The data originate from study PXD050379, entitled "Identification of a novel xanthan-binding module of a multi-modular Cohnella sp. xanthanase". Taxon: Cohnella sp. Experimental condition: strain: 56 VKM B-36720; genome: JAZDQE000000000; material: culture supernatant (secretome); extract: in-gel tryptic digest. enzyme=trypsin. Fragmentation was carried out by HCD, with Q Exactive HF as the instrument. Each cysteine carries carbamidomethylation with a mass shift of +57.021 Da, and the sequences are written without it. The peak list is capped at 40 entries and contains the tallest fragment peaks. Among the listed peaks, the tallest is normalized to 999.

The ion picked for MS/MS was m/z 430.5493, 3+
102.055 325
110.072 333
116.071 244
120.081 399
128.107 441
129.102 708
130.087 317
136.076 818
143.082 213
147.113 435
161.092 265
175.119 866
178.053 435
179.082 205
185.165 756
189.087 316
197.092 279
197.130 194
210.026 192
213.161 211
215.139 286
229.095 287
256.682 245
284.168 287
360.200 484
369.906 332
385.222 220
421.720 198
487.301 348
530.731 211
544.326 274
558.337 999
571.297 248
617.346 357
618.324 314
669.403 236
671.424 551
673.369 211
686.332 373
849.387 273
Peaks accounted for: 147.11 [y1] | 284.17 [y2] | 385.22 [y3] | 571.30 [y4] | 686.33 [y5] | 849.39 [y6] | 213.16 [b2] | 129.10 [y1-H2O] | 130.09 [y1-NH3] | 530.73 [y8-NH3 2+] | 185.17 [a2] | 110.07 [immonium H] | 136.08 [immonium Y]
Match: IVNNYDWTHK
Posterior probability: 0.99
Competing matches: nothing close
PTMs: none; Formula: C59H84N16O17; Calculated mass: 1288.6200 Da; Matched intensity: 35%; Cleavages seen: 7 of 9; From protein: Tyrosine--tRNA ligase (tyrS, A0ABT6TIT7); Precursor neutral mass: 1288.626 Da; Order not fixed by the main ion series: I1-V2